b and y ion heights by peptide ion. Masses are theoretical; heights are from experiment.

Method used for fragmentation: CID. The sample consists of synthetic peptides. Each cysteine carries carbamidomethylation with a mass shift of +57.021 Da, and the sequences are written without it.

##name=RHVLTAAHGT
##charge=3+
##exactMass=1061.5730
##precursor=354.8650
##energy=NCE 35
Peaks
120.07 58 [y1]
147.59 29 [b2^2+]
177.09 58 [y2]
197.12 116 [b3^2+]
228.61 29 [y5^2+]
253.66 840 [b4^2+]
279.14 130 [y6^2+]
294.17 246 [b2]
304.19 217 [b5^2+]
314.15 87 [y3]
335.68 203 [y7^2+]
339.71 174 [b6^2+]
375.22 43 [b7^2+]
385.18 999 [y4]
393.24 724 [b3]
443.75 188 [b8^2+]
456.22 246 [y5]
472.26 101 [b9^2+]
506.32 145 [b4]
557.27 782 [y6]
670.35 72 [y7]
749.44 29 [b7]
//

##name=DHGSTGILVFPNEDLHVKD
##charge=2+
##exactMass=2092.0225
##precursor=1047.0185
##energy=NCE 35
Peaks
361.21 20 [y3]
397.15 20 [b4]
498.27 60 [y4]
555.22 40 [b6]
611.35 100 [y5]
668.30 210 [b7]
726.38 50 [y6]
741.85 20 [b14^2+]
781.38 290 [b8]
855.42 20 [y7]
866.92 150 [b16^2+]
880.45 759 [b9]
892.46 20 [y16^2+]
916.45 210 [b17^2+]
920.98 130 [y17^2+]
969.46 50 [y8]
980.50 160 [b18^2+]
989.51 410 [y18^2+]
1027.52 519 [b10]
1066.52 659 [y9]
1213.58 999 [y10]
1238.62 10 [b12]
1312.65 310 [y11]
1367.66 40 [b13]
1425.74 350 [y12]
1482.69 90 [b14]
1538.82 30 [y13]
1595.84 140 [y14]
1696.89 30 [y15]
1732.83 30 [b16]
1783.92 20 [y16]
1831.90 50 [b17]
1840.94 40 [y17]
//

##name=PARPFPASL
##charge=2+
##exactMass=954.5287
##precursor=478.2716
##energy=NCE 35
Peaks
169.10 20 [b2]
211.63 20 [b4^2+]
219.13 270 [y2]
285.16 20 [b5^2+]
290.17 40 [y3]
325.20 130 [b3]
333.69 80 [b6^2+]
369.21 290 [b7^2+]
387.22 210 [y4]
412.72 999 [b8^2+]
422.25 90 [b4]
569.32 330 [b5]
631.34 90 [y6]
666.37 20 [b6]
737.41 460 [b7]
787.45 20 [y7]
824.44 200 [b8]
858.48 20 [y8]
//

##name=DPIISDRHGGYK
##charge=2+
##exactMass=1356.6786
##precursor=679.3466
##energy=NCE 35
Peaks
326.17 50 [b3]
424.22 20 [y4]
439.26 30 [b4]
516.76 30 [y9^2+]
524.76 20 [b10^2+]
526.29 30 [b5]
561.28 20 [y5]
573.31 50 [y10^2+]
606.29 60 [b11^2+]
621.83 999 [y11^2+]
641.31 40 [b6]
717.38 110 [y6]
797.42 20 [b7]
832.41 20 [y7]
919.44 90 [y8]
934.47 20 [b8]
1032.52 60 [y9]
//

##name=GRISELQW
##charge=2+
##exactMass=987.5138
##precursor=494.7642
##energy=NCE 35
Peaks
205.10 480 [y1]
333.16 260 [y2]
392.72 140 [b7^2+]
414.25 10 [b4]
446.24 410 [y3]
466.25 80 [y7^2+]
543.29 509 [b5]
575.28 10 [y4]
656.37 350 [b6]
784.43 999 [b7]
//

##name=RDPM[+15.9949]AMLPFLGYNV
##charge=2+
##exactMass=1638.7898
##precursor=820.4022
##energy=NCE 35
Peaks
232.13 20 [y2]
272.14 30 [b2]
395.19 30 [y3]
452.21 120 [y4]
516.22 10 [b4]
538.26 10 [b9^2+]
565.30 160 [y5]
587.26 50 [b5]
594.80 70 [b10^2+]
623.31 140 [b11^2+]
704.84 559 [b12^2+]
712.37 30 [y6]
718.30 360 [b6]
761.86 869 [b13^2+]
809.42 529 [y7]
831.39 999 [b7]
922.50 310 [y8]
928.44 20 [b8]
1053.54 30 [y9]
1075.51 310 [b9]
1124.58 20 [y10]
1188.59 490 [b10]
1245.61 130 [b11]
1368.67 50 [y12]
1408.68 250 [b12]
//

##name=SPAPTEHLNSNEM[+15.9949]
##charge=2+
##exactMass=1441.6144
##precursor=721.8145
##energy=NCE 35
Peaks
256.13 210 [b3]
295.10 150 [y2]
353.18 10 [b4]
409.14 150 [y3]
417.21 10 [b8^2+]
430.68 10 [y7^2+]
454.23 40 [b5]
474.23 30 [b9^2+]
495.20 10 [y8^2+]
496.17 320 [y4]
517.75 10 [b10^2+]
574.77 50 [b11^2+]
583.27 150 [b6]
594.25 799 [y10^2+]
610.21 240 [y5]
629.77 999 [y11^2+]
639.29 689 [b12^2+]
678.30 170 [y12^2+]
833.42 450 [b8]
860.36 370 [y7]
947.46 809 [b9]
989.40 100 [y8]
1034.49 320 [b10]
1090.45 60 [y9]
1148.53 460 [b11]
1187.50 869 [y10]
1258.54 160 [y11]
1277.58 539 [b12]
//

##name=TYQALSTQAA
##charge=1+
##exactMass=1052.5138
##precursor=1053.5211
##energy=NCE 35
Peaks
393.18 10 [b3]
464.21 30 [b4]
477.23 20 [y5]
577.30 140 [b5]
590.31 20 [y6]
661.35 40 [y7]
664.33 90 [b6]
765.38 90 [b7]
789.41 30 [y8]
893.44 450 [b8]
964.47 999 [b9]
//